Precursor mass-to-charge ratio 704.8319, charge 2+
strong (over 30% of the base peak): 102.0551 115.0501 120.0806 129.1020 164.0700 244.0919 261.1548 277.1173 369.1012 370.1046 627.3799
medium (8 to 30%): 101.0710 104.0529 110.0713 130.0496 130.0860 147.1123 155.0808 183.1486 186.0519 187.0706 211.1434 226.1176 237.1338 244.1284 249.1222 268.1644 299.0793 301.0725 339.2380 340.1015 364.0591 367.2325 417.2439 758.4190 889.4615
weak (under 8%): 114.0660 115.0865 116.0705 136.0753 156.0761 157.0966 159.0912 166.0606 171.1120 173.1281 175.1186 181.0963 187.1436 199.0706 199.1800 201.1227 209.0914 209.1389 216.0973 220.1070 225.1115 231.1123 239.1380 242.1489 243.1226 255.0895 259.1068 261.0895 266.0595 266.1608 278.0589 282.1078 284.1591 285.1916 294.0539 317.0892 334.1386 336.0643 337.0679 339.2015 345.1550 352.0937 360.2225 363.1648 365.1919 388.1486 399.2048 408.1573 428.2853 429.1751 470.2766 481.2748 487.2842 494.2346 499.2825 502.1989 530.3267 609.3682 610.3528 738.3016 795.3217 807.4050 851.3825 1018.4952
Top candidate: GGEFEMMPLGVNK
Confidence in the match: very high
Also possible: none found
Error: -2.4 ppm | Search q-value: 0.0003 | Neutral mass: 1407.649 Da
Ions assigned: 102.0551 is immonium E, 104.0529 is immonium M, 115.0501 is b2, 120.0806 is immonium F, 129.1020 is y1-H2O, 130.0860 is y1-NH3, 147.1123 is y1, 216.0973 is a3, 244.0919 is b3, 244.1284 is y2-NH3, 261.1548 is y2, 268.1644 is int PLG, 334.1386 is int GEF, 360.2225 is y3, 367.2325 is int PLGV, 399.2048 is int MPLG, 408.1573 is int FEM, 417.2439 is y4, 481.2748 is int PLGVN, 530.3267 is y5, 610.3528 is y6-NH3, 627.3799 is y6, 758.4190 is y7, 889.4615 is y8, 1018.4952 is y9

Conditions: The biological material was derived from Rattus norvegicus. Conditions of this sample: method: nanoLC-MS/MS, data-dependent acquisition, label-free. Proteins were subjected to digestion with trypsin.